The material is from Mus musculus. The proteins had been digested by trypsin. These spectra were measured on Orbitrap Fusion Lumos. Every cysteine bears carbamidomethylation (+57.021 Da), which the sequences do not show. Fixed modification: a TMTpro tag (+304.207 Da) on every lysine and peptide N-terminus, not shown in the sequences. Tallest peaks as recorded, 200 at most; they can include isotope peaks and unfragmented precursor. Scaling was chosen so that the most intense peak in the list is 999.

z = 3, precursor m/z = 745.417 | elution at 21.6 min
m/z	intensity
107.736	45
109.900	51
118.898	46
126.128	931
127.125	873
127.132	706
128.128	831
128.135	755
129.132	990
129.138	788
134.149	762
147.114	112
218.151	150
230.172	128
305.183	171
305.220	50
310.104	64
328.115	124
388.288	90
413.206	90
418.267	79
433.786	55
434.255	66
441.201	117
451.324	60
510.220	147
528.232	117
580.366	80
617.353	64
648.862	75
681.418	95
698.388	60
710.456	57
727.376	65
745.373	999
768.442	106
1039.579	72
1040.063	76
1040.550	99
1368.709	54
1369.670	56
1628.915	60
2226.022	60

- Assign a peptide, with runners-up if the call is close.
  EKPSNCAASTEK
Certainty: firm, 99%

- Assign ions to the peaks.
  126.128 (tag reporter); 127.125 (tag reporter); 127.132 (tag reporter); 128.128 (tag reporter); 128.135 (tag reporter); 129.132 (tag reporter); 129.138 (tag reporter); 134.149 (tag reporter); 433.786 (b2^2); 434.255 (b1); 451.324 (y1); 580.366 (y2); 681.418 (y3); 698.388 (b7^2); 768.442 (y4); 1368.709 (y10)

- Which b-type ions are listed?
  b1, b2 and b7.

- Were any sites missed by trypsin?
  No site was missed.

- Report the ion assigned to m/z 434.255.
  m/z 434.255, ion b1, the first residue (E), charge 1+.

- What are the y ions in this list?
  y1, y2, y3, y4 and y10.